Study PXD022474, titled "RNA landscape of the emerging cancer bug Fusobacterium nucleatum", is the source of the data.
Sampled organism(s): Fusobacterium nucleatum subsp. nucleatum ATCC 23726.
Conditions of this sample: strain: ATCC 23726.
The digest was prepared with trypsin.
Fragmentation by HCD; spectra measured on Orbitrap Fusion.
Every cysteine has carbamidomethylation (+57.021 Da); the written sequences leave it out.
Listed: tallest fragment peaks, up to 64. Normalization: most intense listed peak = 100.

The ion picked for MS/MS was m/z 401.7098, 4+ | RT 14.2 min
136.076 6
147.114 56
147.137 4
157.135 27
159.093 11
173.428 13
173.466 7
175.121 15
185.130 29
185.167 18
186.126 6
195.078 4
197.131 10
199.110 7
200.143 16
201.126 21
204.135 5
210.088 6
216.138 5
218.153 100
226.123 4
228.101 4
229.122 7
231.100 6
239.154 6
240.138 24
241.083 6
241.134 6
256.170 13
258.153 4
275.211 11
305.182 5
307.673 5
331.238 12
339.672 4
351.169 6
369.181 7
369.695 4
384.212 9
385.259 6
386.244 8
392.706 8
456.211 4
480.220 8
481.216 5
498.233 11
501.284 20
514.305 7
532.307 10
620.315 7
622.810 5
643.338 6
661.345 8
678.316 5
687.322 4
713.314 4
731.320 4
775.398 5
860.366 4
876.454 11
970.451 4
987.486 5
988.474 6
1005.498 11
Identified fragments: 147.114 = y1 +K, 275.211 = y2 +K, 532.307 = y4 +EQ, 775.398 = y6 +NE, 876.454 = y7 +T, 1005.498 = y8 +E, 385.259 = y3-18, 386.244 = y3-17, 514.305 = y4-18, 643.338 = y5-18, 987.486 = y8-18, 988.474 = y8-17, 622.810 = y10-18^2, 185.167 = a2
Sequences that fit:
* IVEEKETNEEQKK | firm, 99%
Modifications: none | Formula: C67H114N18O27 | Calculated mass: 1602.8101 Da | Intensity explained: 24% | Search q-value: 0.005 | Residues the ladder does not order: I1-K5, N8-E9, E10-Q11